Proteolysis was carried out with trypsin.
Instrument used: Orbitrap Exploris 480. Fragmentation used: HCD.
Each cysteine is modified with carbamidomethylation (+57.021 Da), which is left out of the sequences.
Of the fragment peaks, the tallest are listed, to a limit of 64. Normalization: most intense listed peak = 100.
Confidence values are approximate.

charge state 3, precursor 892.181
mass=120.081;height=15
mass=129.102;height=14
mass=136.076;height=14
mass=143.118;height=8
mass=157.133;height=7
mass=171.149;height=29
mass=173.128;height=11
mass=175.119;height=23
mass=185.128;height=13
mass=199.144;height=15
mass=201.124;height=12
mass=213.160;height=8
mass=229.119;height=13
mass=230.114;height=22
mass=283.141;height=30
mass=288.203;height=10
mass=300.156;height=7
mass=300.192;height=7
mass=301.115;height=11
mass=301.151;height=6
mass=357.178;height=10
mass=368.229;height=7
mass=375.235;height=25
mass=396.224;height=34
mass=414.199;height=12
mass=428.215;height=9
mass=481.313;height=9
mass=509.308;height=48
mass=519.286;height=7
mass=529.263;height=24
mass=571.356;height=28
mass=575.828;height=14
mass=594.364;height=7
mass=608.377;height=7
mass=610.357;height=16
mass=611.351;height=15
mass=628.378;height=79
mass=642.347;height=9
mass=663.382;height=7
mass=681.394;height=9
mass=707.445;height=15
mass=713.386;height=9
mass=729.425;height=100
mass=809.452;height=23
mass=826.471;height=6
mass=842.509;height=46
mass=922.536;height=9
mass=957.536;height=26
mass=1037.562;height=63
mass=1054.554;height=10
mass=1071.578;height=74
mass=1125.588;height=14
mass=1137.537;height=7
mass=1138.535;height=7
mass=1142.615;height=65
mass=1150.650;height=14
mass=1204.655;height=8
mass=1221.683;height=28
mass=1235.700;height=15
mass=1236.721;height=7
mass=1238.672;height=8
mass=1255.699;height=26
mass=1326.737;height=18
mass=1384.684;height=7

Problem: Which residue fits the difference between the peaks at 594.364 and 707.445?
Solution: The gap amounts to 113.081; the matching residue is leucine or isoleucine (L/I) at residue mass 113.084.

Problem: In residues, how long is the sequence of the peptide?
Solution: Length: 26 residues.

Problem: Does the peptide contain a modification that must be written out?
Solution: Modifications to report: none.

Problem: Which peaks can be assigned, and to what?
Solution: int. LA-CO = 157.133, a2+ = 171.149, int. SI-CO = 173.128, y1+ = 175.119, int. LA = 185.128, b2+ = 199.144, int. SI = 201.124, int. LD = 229.119, int. PGQ = 283.141, y2+ = 288.203, int. DLA = 300.156, int. VSI = 300.192, int. AND = 301.115, int. TAQ = 301.151, int. QLD = 357.178, y3+ = 375.235, int. PGQL = 396.224, int. LAND = 414.199, int. AQLD = 428.215, int. PGQLI = 509.308, y5+ = 571.356, b6+ = 594.364, int. PGQLIT = 610.357, y6-NH3+ = 611.351, y6+ = 628.378, b7+ = 707.445, y7+ = 729.425, y8+ = 842.509, y9+ = 957.536, y10-NH3+ = 1054.554, y10+ = 1071.578, y11-NH3+ = 1125.588, y11+ = 1142.615, b12+ = 1235.700, y12+ = 1255.699, y13+ = 1326.737

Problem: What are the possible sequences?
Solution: VVPGQLITAQLDLALANDITGPVSIR
Match confidence: firm
Competing matches: none close

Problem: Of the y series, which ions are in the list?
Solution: y1, y2, y3, y5, y6, y7, y8, y9, y10, y11, y12 and y13.

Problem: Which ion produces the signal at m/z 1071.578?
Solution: The ion y10+ gives the peak at m/z 1071.578; it corresponds to the last 10 residues (NDITGPVSIR), charge 1+.